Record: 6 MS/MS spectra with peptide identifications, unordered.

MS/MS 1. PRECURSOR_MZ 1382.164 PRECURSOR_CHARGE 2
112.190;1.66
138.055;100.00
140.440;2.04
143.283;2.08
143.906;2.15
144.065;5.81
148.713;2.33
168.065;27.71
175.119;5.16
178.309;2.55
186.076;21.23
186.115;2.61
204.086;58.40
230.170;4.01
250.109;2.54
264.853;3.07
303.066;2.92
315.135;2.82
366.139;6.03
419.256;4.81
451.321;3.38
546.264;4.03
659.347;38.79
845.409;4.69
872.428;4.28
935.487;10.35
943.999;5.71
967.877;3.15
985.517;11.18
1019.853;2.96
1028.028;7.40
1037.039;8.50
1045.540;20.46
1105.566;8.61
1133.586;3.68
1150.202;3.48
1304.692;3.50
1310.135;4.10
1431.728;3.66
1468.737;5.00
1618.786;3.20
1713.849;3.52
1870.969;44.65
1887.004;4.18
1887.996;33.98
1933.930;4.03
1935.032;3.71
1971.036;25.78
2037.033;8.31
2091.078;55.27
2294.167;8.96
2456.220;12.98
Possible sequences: {"(tmtpro)-NYSIFLADINQER carrying about 876 Da of N-glycan of unsettled composition": "90%"}
Measured neutral mass: 2762.313 Da
Ion assignments:
112.190;1.66 none
138.055;100.00 HexNAc fragment
140.440;2.04 none
143.283;2.08 none
143.906;2.15 none
144.065;5.81 HexNAc fragment
148.713;2.33 none
168.065;27.71 HexNAc-2H2O
175.119;5.16 y1
178.309;2.55 none
186.076;21.23 HexNAc-H2O
186.115;2.61 none
204.086;58.40 HexNAc
230.170;4.01 none
250.109;2.54 none
264.853;3.07 none
303.066;2.92 none
315.135;2.82 none
366.139;6.03 HexHexNAc
419.256;4.81 b1
451.321;3.38 none
546.264;4.03 y4
659.347;38.79 y5
845.409;4.69 y7
872.428;4.28 none
935.487;10.35 none
943.999;5.71 Y0²⁺
967.877;3.15 none
985.517;11.18 none
1019.853;2.96 none
1028.028;7.40 none
1037.039;8.50 none
1045.540;20.46 Y1²⁺
1105.566;8.61 y9
1133.586;3.68 none
1150.202;3.48 none
1304.692;3.50 none
1310.135;4.10 none
1431.728;3.66 none
1468.737;5.00 y12
1618.786;3.20 none
1713.849;3.52 none
1870.969;44.65 none
1887.004;4.18 Y0
1887.996;33.98 none
1933.930;4.03 none
1935.032;3.71 none
1971.036;25.78 none
2037.033;8.31 none
2091.078;55.27 none
2294.167;8.96 none
2456.220;12.98 none

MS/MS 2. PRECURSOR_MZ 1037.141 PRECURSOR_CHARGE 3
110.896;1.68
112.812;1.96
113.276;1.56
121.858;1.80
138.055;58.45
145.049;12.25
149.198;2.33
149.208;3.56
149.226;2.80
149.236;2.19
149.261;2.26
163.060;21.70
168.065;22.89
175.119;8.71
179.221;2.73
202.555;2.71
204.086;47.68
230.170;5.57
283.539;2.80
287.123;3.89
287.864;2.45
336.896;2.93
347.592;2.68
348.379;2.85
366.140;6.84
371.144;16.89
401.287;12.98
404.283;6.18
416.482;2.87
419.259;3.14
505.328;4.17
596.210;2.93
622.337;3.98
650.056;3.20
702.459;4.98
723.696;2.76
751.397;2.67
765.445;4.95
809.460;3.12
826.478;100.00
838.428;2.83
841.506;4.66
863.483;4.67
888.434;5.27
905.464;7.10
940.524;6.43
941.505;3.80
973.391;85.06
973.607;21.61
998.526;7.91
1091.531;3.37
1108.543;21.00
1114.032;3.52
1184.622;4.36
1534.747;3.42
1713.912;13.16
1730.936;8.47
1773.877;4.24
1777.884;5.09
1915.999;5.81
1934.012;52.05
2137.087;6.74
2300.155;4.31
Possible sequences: {"(tmtpro)-N(HexNAc2Hex6)QSVGDPNVDLIR": "90%"}
Elemental formula: C119[13C]7H210N22[15N]2O65
Calculated mass: 3108.4040 Da
Protein match: Lysosome membrane protein 2 (Scarb2, O35114)
Residues: 122-134
Measured neutral mass: 3108.401 Da
Ion assignments:
110.896;1.68 none
112.812;1.96 none
113.276;1.56 none
121.858;1.80 none
138.055;58.45 HexNAc fragment
145.049;12.25 none
149.198;2.33 none
149.208;3.56 none
149.226;2.80 none
149.236;2.19 none
149.261;2.26 none
163.060;21.70 none
168.065;22.89 HexNAc-2H2O
175.119;8.71 y1
179.221;2.73 none
202.555;2.71 none
204.086;47.68 HexNAc
230.170;5.57 none
283.539;2.80 none
287.123;3.89 none
287.864;2.45 none
336.896;2.93 none
347.592;2.68 none
348.379;2.85 none
366.140;6.84 HexHexNAc
371.144;16.89 none
401.287;12.98 y3
404.283;6.18 none
416.482;2.87 none
419.259;3.14 b1
505.328;4.17 none
596.210;2.93 none
622.337;3.98 none
650.056;3.20 none
702.459;4.98 none
723.696;2.76 none
751.397;2.67 none
765.445;4.95 none
809.460;3.12 none
826.478;100.00 y7
838.428;2.83 none
841.506;4.66 none
863.483;4.67 none
888.434;5.27 b6-NH3
905.464;7.10 b6
940.524;6.43 none
941.505;3.80 y8
973.391;85.06 none
973.607;21.61 none
998.526;7.91 y9
1091.531;3.37 none
1108.543;21.00 none
1114.032;3.52 none
1184.622;4.36 y11
1534.747;3.42 none
1713.912;13.16 none
1730.936;8.47 Y0
1773.877;4.24 none
1777.884;5.09 none
1915.999;5.81 none
1934.012;52.05 Y1
2137.087;6.74 Y2
2300.155;4.31 none

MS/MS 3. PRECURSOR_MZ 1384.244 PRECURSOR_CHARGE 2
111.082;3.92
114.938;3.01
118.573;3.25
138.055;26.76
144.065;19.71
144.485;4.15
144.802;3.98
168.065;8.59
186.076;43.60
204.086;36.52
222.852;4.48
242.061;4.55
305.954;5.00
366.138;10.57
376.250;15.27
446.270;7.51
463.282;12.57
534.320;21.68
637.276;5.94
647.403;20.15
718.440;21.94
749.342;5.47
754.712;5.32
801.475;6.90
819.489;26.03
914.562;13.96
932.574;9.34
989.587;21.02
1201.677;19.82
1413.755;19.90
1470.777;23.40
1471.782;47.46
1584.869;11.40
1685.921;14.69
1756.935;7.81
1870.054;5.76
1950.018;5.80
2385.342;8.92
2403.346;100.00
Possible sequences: {"(tmtpro)-ASALATIGPPTELITSEVTAR with O-linked sugar of composition HexNAc1Hex1 (+365.132 Da); the site is not settled": "90%"}
Measured neutral mass: 2766.473 Da
Ion assignments:
111.082;3.92 none
114.938;3.01 none
118.573;3.25 none
138.055;26.76 HexNAc fragment
144.065;19.71 HexNAc fragment
144.485;4.15 none
144.802;3.98 none
168.065;8.59 HexNAc-2H2O
186.076;43.60 HexNAc-H2O
204.086;36.52 HexNAc
222.852;4.48 none
242.061;4.55 none
305.954;5.00 none
366.138;10.57 HexHexNAc
376.250;15.27 b1
446.270;7.51 y4
463.282;12.57 b2
534.320;21.68 b3
637.276;5.94 none
647.403;20.15 b4
718.440;21.94 b5
749.342;5.47 none
754.712;5.32 none
801.475;6.90 b6-H2O
819.489;26.03 b6
914.562;13.96 b7-H2O
932.574;9.34 b7
989.587;21.02 b8
1201.677;19.82 Y0²⁺
1413.755;19.90 y13
1470.777;23.40 y14
1471.782;47.46 none
1584.869;11.40 none
1685.921;14.69 none
1756.935;7.81 none
1870.054;5.76 none
1950.018;5.80 none
2385.342;8.92 none
2403.346;100.00 none

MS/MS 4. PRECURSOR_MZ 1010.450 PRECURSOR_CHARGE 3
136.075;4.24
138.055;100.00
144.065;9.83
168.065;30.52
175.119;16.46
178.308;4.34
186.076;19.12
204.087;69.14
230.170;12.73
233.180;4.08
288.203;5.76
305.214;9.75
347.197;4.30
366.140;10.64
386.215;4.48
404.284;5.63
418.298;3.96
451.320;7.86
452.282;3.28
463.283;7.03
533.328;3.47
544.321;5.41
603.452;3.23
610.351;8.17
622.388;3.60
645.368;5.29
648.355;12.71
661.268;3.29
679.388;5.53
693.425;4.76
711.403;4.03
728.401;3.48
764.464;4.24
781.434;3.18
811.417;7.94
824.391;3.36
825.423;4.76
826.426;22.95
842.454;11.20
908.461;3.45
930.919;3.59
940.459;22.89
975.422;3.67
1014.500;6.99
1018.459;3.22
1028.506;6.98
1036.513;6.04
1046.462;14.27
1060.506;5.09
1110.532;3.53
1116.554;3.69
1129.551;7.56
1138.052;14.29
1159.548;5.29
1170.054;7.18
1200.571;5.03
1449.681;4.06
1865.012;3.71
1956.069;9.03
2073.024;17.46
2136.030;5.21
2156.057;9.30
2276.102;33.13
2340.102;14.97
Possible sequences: {"[+304.2071]-GTFTDC[+45.9877]ALAN[+892.3172]M[+15.9949]TQQIR with an M+1 precursor": "90%"}
Protein match: Collagen alpha-2(VI) chain (Col6a2, Q02788)
Residues: 146-161
Measured neutral mass: 3028.328 Da (M+1 peak)
Ion assignments:
136.075;4.24 none
138.055;100.00 HexNAc fragment
144.065;9.83 HexNAc fragment
168.065;30.52 HexNAc-2H2O
175.119;16.46 y1
178.308;4.34 none
186.076;19.12 HexNAc-H2O
204.087;69.14 HexNAc
230.170;12.73 none
233.180;4.08 none
288.203;5.76 y2
305.214;9.75 whole tag
347.197;4.30 none
366.140;10.64 HexHexNAc
386.215;4.48 none
404.284;5.63 none
418.298;3.96 none
451.320;7.86 none
452.282;3.28 none
463.283;7.03 b2
533.328;3.47 none
544.321;5.41 y4
603.452;3.23 none
610.351;8.17 b3
622.388;3.60 none
645.368;5.29 y5
648.355;12.71 none
661.268;3.29 none
679.388;5.53 none
693.425;4.76 none
711.403;4.03 b4
728.401;3.48 y6-CH4SO
764.464;4.24 none
781.434;3.18 none
811.417;7.94 none
824.391;3.36 none
825.423;4.76 none
826.426;22.95 b5
842.454;11.20 y7-CH4SO
908.461;3.45 none
930.919;3.59 none
940.459;22.89 none
975.422;3.67 b6
1014.500;6.99 none
1018.459;3.22 a7
1028.506;6.98 none
1036.513;6.04 none
1046.462;14.27 b7
1060.506;5.09 none
1110.532;3.53 none
1116.554;3.69 none
1129.551;7.56 none
1138.052;14.29 none
1159.548;5.29 b8
1170.054;7.18 Y1²⁺
1200.571;5.03 none
1449.681;4.06 none
1865.012;3.71 none
1956.069;9.03 none
2073.024;17.46 none
2136.030;5.21 Y0
2156.057;9.30 none
2276.102;33.13 none
2340.102;14.97 none

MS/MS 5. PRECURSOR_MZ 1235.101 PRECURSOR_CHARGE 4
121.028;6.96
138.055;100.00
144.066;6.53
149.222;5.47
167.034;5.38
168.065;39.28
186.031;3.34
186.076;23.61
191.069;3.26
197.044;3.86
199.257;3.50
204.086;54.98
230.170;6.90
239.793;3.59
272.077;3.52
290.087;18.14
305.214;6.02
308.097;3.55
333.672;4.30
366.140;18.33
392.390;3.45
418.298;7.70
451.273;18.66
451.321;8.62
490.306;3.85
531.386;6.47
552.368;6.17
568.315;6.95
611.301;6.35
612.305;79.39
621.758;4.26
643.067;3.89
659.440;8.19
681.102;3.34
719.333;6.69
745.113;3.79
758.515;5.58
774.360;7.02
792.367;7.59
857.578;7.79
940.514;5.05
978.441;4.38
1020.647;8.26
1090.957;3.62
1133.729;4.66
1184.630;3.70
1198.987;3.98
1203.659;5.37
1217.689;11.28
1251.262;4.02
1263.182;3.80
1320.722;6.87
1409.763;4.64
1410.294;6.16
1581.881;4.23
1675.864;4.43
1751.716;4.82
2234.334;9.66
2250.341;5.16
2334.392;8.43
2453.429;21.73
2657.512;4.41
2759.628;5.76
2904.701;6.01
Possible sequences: {"(tmtpro)-LLQVVYLHSNNITK(tmtpro) plus an N-glycan near 2686 Da; its composition is open, taking the precursor as the M+1 isotope peak": "90%"}
Measured neutral mass: 4936.375 Da
Ion assignments:
121.028;6.96 none
138.055;100.00 HexNAc fragment
144.066;6.53 HexNAc fragment
149.222;5.47 none
167.034;5.38 none
168.065;39.28 HexNAc-2H2O
186.031;3.34 none
186.076;23.61 HexNAc-H2O
191.069;3.26 none
197.044;3.86 none
199.257;3.50 none
204.086;54.98 HexNAc
230.170;6.90 none
239.793;3.59 none
272.077;3.52 none
290.087;18.14 none
305.214;6.02 whole tag
308.097;3.55 none
333.672;4.30 none
366.140;18.33 HexHexNAc
392.390;3.45 none
418.298;7.70 b1
451.273;18.66 none
451.321;8.62 y1
490.306;3.85 none
531.386;6.47 b2
552.368;6.17 y2
568.315;6.95 none
611.301;6.35 none
612.305;79.39 none
621.758;4.26 none
643.067;3.89 none
659.440;8.19 b3
681.102;3.34 none
719.333;6.69 none
745.113;3.79 none
758.515;5.58 b4
774.360;7.02 none
792.367;7.59 none
857.578;7.79 b5
940.514;5.05 none
978.441;4.38 none
1020.647;8.26 b6
1090.957;3.62 none
1133.729;4.66 b7
1184.630;3.70 none
1198.987;3.98 none
1203.659;5.37 none
1217.689;11.28 none
1251.262;4.02 none
1263.182;3.80 none
1320.722;6.87 none
1409.763;4.64 Y3²⁺
1410.294;6.16 none
1581.881;4.23 none
1675.864;4.43 none
1751.716;4.82 none
2234.334;9.66 none
2250.341;5.16 Y0
2334.392;8.43 none
2453.429;21.73 Y1
2657.512;4.41 none
2759.628;5.76 none
2904.701;6.01 none

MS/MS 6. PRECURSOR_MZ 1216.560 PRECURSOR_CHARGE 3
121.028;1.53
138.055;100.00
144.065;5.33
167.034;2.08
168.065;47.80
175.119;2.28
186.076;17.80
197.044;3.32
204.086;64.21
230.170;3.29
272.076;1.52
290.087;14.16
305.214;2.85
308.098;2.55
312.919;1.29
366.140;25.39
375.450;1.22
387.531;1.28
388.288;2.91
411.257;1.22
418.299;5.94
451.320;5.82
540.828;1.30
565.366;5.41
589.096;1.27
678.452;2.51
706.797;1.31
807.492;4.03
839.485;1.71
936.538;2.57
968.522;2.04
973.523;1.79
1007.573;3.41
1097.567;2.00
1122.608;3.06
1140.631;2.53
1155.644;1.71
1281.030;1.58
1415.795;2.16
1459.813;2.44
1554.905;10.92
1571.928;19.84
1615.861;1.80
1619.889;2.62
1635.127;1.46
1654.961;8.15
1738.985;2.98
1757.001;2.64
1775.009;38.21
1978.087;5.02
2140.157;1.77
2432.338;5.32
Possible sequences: {"(tmtpro)-LFIEEAN(HexNAc4Hex4NeuGc2)K(tmtpro) with an M+1 precursor": "90%"}
Elemental formula: C138[13C]14H246N18[15N]4O78
Calculated mass: 3645.6310 Da
Protein match: Laminin subunit alpha-4 (Lama4, P97927)
Residues: 729-736
Measured neutral mass: 3646.658 Da (M+1 peak)
Ion assignments:
121.028;1.53 none
138.055;100.00 HexNAc fragment
144.065;5.33 HexNAc fragment
167.034;2.08 none
168.065;47.80 HexNAc-2H2O
175.119;2.28 none
186.076;17.80 HexNAc-H2O
197.044;3.32 none
204.086;64.21 HexNAc
230.170;3.29 none
272.076;1.52 none
290.087;14.16 NeuGc-H2O
305.214;2.85 whole tag
308.098;2.55 NeuGc
312.919;1.29 none
366.140;25.39 HexHexNAc
375.450;1.22 none
387.531;1.28 none
388.288;2.91 none
411.257;1.22 none
418.299;5.94 b1
451.320;5.82 y1
540.828;1.30 none
565.366;5.41 b2
589.096;1.27 none
678.452;2.51 b3
706.797;1.31 none
807.492;4.03 b4
839.485;1.71 none
936.538;2.57 b5
968.522;2.04 none
973.523;1.79 none
1007.573;3.41 b6
1097.567;2.00 none
1122.608;3.06 none
1140.631;2.53 none
1155.644;1.71 none
1281.030;1.58 none
1415.795;2.16 none
1459.813;2.44 none
1554.905;10.92 none
1571.928;19.84 Y0
1615.861;1.80 none
1619.889;2.62 none
1635.127;1.46 none
1654.961;8.15 none
1738.985;2.98 none
1757.001;2.64 none
1775.009;38.21 Y1
1978.087;5.02 Y2
2140.157;1.77 Y3
2432.338;5.32 none

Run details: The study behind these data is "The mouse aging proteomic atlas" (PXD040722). The sample comes from Mus musculus. Digestion enzyme: trypsin. MS used: Orbitrap Fusion Lumos.